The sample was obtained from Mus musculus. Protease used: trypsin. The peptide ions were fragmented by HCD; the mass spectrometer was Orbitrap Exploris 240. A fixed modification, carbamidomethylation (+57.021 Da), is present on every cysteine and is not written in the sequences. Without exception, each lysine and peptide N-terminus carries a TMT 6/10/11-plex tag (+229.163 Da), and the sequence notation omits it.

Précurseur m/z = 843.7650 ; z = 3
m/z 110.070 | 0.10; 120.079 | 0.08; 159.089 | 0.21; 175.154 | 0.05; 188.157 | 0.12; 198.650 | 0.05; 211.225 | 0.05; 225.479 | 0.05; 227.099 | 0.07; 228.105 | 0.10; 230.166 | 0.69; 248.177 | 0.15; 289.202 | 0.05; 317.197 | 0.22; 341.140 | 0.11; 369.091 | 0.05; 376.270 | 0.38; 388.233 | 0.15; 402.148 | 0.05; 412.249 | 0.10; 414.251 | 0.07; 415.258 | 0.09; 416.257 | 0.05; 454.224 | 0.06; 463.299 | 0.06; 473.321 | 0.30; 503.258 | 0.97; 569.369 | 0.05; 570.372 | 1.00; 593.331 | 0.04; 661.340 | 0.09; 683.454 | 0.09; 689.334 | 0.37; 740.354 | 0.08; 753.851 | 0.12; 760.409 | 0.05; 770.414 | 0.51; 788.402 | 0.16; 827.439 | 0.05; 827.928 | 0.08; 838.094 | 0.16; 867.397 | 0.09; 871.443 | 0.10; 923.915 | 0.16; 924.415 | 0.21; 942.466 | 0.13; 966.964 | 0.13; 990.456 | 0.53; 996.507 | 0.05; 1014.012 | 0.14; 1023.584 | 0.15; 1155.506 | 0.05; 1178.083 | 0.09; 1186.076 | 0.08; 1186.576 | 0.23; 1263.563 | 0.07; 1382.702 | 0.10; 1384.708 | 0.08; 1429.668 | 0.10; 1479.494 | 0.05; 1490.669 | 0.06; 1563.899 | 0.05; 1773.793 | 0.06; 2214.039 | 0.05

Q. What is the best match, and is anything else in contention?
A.
1. SADWVSDWSSRPENIPPK, secure, 99%

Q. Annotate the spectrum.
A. 570.372 y3, 503.258 b3, 230.166 whole tag, 990.456 b7, 770.414 y11^2, 376.270 y1, 689.334 b4, 473.321 y2, 317.197 b1, 924.415 b14^2 M+1, 159.089 W immonium, 838.094 precursor-NH3^3, 923.915 b14^2, 788.402 b5, 1023.584 y7, 388.233 b2, 1014.012 y15^2, 753.851 b11^2, 341.140 internal PEN, 871.443 y13^2, 683.454 y4, 661.340 a4, 827.928 y12^2, 1263.563 b9, 227.099 internal PE, 454.224 internal PENI, 289.202 a1, 760.409 a5

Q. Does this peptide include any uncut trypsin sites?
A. None present.